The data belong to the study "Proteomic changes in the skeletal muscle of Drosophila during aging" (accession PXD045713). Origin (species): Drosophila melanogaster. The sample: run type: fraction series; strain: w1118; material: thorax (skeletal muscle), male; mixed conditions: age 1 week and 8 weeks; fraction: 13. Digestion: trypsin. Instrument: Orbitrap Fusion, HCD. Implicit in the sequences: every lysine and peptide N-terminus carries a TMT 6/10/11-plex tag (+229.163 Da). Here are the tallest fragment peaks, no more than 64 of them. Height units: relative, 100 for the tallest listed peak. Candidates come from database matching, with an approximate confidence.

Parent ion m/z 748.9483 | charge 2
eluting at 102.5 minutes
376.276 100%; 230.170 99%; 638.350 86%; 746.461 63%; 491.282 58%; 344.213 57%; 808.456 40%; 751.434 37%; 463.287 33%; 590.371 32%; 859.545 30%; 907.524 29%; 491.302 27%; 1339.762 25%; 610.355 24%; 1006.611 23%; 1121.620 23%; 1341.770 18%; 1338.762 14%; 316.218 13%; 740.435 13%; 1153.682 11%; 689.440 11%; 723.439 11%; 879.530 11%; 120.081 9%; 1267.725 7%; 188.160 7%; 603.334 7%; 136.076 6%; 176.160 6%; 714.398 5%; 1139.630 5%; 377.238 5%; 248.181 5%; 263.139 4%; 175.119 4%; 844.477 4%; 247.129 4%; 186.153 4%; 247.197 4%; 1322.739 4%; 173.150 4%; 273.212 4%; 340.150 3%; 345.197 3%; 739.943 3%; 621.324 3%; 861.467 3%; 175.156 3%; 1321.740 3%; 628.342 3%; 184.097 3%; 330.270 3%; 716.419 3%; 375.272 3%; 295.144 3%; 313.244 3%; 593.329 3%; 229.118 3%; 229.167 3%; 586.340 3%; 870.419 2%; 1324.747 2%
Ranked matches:
- NFFIGVVDK (prob. 99%)
Chemical formula: C66[13C]8H115N13[15N]2O17; Mass error: +1.1 ppm; Bond coverage: 8 of 8; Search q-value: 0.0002; Protein match: Complex I assembly factor Egm, mitochondrial (Egm, Q5U117); Protein's organism: Drosophila melanogaster; Observed mass: 1495.882 Da; Residues whose order the peaks leave open: none
Ion assignments: 376.28 y1, 230.17 whole tag, 638.35 b3, 746.46 y5, 491.28 b2, 344.21 b1, 808.46 b5, 751.43 b4, 463.29 a2, 590.37 y3, 859.55 y6, 907.52 b6, 491.30 y2, 610.36 a3, 1121.62 b8, 316.22 a1, 740.44 p-17^2+, 1153.68 y8, 689.44 y4, 723.44 a4, 879.53 a6, 120.08 Imm-F, 739.94 p-18^2+, 621.32 b3-17, 295.14 int FF